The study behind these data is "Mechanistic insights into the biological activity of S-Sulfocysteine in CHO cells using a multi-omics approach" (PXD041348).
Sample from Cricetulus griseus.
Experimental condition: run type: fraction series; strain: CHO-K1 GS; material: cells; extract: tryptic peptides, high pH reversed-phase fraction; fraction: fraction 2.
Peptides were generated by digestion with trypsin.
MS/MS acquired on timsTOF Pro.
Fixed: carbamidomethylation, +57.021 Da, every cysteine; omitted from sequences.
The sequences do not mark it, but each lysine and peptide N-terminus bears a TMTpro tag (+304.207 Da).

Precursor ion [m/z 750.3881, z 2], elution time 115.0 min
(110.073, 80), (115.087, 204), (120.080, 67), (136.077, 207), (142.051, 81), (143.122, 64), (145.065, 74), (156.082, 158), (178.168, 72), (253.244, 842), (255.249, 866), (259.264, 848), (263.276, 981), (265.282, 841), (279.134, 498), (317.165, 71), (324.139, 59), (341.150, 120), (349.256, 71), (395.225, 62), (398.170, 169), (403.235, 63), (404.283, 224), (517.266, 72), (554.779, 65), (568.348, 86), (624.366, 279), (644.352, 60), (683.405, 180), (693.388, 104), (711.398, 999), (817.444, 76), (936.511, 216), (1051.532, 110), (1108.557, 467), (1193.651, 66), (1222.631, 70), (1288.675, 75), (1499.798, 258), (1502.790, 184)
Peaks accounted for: 279.134 y2 +PY, 404.283 b1 +V, 624.366 b3 +YG, 711.398 b4 +S, 936.511 b6 +PQ, 1051.532 b7 +D, 1108.557 b8 +G, 693.388 b4-H2O, 683.405 a4, 136.077 imm. Y
Sequence: VYGSPQDGIPY (confidence 0.99)
Mods: only the fixed ones | Calculated monoisotopic mass: 1498.7628 Da | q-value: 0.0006 | Source protein: Probable thioesterase PNKD (LOC100750526, A0A8C2N0Z2) | Species: Cricetulus griseus | Measured neutral mass: 1498.762 Da | Residues the ladder does not order: Y2-G3, P5-Q6, P10-Y11